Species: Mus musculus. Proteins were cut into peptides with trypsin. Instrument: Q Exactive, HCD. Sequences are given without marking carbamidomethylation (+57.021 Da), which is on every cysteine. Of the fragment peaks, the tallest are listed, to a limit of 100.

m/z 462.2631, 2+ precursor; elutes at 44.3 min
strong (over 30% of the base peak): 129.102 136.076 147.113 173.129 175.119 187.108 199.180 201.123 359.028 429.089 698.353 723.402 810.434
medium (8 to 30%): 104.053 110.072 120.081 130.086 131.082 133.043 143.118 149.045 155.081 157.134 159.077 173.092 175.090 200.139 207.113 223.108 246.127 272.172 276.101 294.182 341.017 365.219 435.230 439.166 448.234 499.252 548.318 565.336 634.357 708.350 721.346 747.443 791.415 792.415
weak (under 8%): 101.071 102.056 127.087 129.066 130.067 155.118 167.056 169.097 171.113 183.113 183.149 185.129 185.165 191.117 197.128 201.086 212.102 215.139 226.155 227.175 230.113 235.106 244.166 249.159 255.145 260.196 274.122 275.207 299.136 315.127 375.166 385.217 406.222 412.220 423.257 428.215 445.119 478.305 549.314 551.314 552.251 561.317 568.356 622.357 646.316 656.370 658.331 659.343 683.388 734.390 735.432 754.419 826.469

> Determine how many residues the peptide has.
9 amino acid residues.

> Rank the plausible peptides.
ISGTSIAFK
Probability: 99%

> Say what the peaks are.
147.113 -> y1; 294.182 -> y2; 365.219 -> y3; 478.305 -> y4; 565.336 -> y5; 723.402 -> y7; 810.434 -> y8; 201.123 -> b2; 129.102 -> y1-H2O; 130.086 -> y1-NH3; 183.113 -> b2-H2O; 428.215 -> b5-H2O; 173.129 -> a2; 120.081 -> F immonium

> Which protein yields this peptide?
Serine/threonine-protein kinase MARK1 (Mark1, Q8VHJ5), residues 775 to 783; the same sequence is also encoded elsewhere (other genes: 1).

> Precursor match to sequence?
-0.8 ppm, based on a calculated m/z of 462.2635.

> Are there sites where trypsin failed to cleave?
No missed cleavages.